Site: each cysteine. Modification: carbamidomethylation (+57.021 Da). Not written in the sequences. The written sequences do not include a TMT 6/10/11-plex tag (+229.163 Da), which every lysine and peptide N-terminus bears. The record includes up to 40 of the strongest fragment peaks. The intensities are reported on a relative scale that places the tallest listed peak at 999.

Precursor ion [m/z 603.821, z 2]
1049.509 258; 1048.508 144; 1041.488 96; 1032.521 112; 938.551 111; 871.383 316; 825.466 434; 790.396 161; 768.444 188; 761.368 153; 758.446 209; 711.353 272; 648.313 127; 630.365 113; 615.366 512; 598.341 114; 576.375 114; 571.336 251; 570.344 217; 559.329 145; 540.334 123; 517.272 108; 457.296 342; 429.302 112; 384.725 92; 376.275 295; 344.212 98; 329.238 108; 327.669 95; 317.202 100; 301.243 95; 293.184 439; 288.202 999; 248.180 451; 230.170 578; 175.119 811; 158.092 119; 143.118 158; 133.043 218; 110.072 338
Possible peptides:
1. SLEACLER | 0.99
Molecular formula: C47[13C]4H88N13[15N]O17S | Explained intensity: 26% | Bonds covered: 5 of 7 | Source protein: TolC family protein (DQK91_01455, A0A6P1ZLE0) | Location: 310-317 | Stretches of unproven order: L2-E3, L6-E7
Ion assignments:
* 133.043 = Imm-C(cam)
* 158.092 = y(1)-NH3
* 175.119 = y(1)
* 230.170 = tag ion
* 317.202 = b(1)
* 559.329 = b(3)
* 630.365 = b(4)
* 648.313 = y(5)
* 790.396 = b(5)
* 1032.521 = b(7)

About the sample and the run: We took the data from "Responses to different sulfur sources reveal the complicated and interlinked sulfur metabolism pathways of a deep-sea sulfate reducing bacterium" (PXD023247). The sample analysed here came from Oceanidesulfovibrio marinus. Experimental condition: run type: fraction series; strain: CS1; material: cells. The proteins underwent trypsin digestion. The peptide ions were fragmented by HCD; the mass spectrometer was Q Exactive Plus.